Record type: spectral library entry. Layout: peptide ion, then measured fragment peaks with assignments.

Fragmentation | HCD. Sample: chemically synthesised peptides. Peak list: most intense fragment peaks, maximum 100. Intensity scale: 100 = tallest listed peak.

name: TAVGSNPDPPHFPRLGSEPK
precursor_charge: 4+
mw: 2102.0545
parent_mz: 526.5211
productMz: [1118.578,917.450,916.459,887.948,883.501,844.419,835.906,794.879,787.411,774.414,742.336,738.884,723.358,711.391,688.865,688.364,686.366,681.371,672.358,668.010,667.864,667.371,665.831,665.329,650.847,644.331,640.374,638.658,638.328,632.844,632.656,617.325,611.309,610.820,610.321,605.635,605.302,601.313,599.630,595.959,592.303,586.628,586.299,584.318,570.252,563.291,559.791,557.614,551.941,537.303,530.258,522.267,522.020,519.948,517.763,515.789,513.228,512.245,483.751,483.500,479.246,478.998,471.184,454.583,454.157,445.246,422.233,389.882,358.172,340.162,336.705,329.183,327.130,313.150,276.135,272.161,259.103,244.166,241.093,227.139,226.155,215.139,213.087,212.103,205.097,202.082,185.165,185.092,177.102,173.129,173.092,171.113,157.097,147.113,145.097,143.118,136.076,129.102,120.081,110.071]
int: [1,2,4,1,1,4,1,4,28,2,2,5,1,1,1,1,7,100,2,1,1,2,3,1,6,24,3,15,4,9,2,3,18,3,1,6,2,8,2,2,3,2,1,6,7,8,8,3,1,2,4,2,3,2,1,2,1,3,4,5,3,3,3,32,1,1,1,1,6,3,1,1,2,1,3,4,2,13,1,3,2,1,5,1,4,3,1,2,4,2,32,2,2,2,30,3,2,4,4,1]
assignment: [null,null,"y17^2","y16^2","y8",null,null,null,"y14^2",null,"b8","y13^2",null,null,null,null,null,"y12^2","y12-H2O^2","y19^3",null,null,null,null,null,"y18^3",null,null,null,"y11^2",null,null,"y17^3",null,null,null,null,null,null,null,"y16^3",null,null,"y10^2",null,"y15^3",null,null,null,null,"b6","prec-NH3^4","prec-H2O^4",null,null,"y9^2","b6-NH3","b6-H2O","y18^4 isotope","y18^4",null,null,null,"y12^3",null,null,"y11^3","y10^3","internal VGSN",null,null,"b4","internal NPD",null,null,"b3","internal GSN","y2","internal GSN-H2O","y2-NH3","y2-H2O",null,"internal PD","internal NP",null,"internal SN",null,"internal PD-CO",null,null,"b2","internal AV","internal VG","y1","a2","internal AV-CO",null,"y1-H2O","imm(F)","imm(H)"]
Confidence in the match: 99%